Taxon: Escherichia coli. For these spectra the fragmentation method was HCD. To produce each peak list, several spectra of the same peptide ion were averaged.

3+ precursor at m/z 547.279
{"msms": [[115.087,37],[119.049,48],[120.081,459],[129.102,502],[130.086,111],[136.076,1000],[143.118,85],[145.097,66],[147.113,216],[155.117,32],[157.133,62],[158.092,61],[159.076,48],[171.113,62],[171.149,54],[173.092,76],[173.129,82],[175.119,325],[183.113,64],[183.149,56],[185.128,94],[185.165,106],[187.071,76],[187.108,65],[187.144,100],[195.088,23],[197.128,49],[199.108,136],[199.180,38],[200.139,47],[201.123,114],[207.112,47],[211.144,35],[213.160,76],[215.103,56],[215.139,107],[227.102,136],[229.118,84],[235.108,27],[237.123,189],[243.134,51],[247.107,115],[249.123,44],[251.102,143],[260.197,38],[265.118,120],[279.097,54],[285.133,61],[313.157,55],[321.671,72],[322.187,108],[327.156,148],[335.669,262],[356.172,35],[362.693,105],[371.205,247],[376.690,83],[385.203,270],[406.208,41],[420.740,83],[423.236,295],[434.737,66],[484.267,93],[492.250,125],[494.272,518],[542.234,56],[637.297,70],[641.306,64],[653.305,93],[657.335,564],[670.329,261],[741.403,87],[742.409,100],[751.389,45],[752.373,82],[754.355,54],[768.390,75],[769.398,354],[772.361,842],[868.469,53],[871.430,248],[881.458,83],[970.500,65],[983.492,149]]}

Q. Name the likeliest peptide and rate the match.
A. KAFHGEVVDYATFR (prob. 0.99)

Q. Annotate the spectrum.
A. 120.081 (imm F); 136.076 (imm Y); 145.097 (int AT-CO); 158.092 (y1-NH3); 159.076 (int GE-CO); 173.092 (int AT); 175.119 (y1); 183.113 (b2-NH3); 187.071 (int GE); 187.108 (int VD-CO); 195.088 (int HG); 200.139 (b2); 201.123 (int EV-CO); 207.112 (int YA-CO); 215.103 (int VD); 229.118 (int EV); 235.108 (int YA); 249.123 (int TF); 251.102 (int DY-CO); 279.097 (int DY); 285.133 (int FH); 322.187 (y2); 327.156 (b6-NH3++); 335.669 (b6++); 356.172 (int AFH); 376.690 (b7-NH3++); 385.203 (b7++); 406.208 (y3-NH3); 423.236 (y3); 434.737 (b8++); 484.267 (b4); 492.250 (b9++); 494.272 (y4); 653.305 (b6-NH3); 657.335 (y5); 670.329 (b6); 741.403 (a7); 751.389 (b7-H2O); 752.373 (b7-NH3); 754.355 (y6-H2O); 769.398 (b7); 772.361 (y6); 868.469 (b8); 871.430 (y7); 970.500 (y8); 983.492 (b9)

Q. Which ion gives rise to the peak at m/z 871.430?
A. The ion y7 gives the peak at m/z 871.430; it corresponds to the last 7 residues (VDYATFR), charge 1+.

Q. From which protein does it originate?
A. Uncharacterized protein YeaO (yeaO, P76243), residues 52 to 65.

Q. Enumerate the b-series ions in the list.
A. b2, b4, b6, b7, b8 and b9.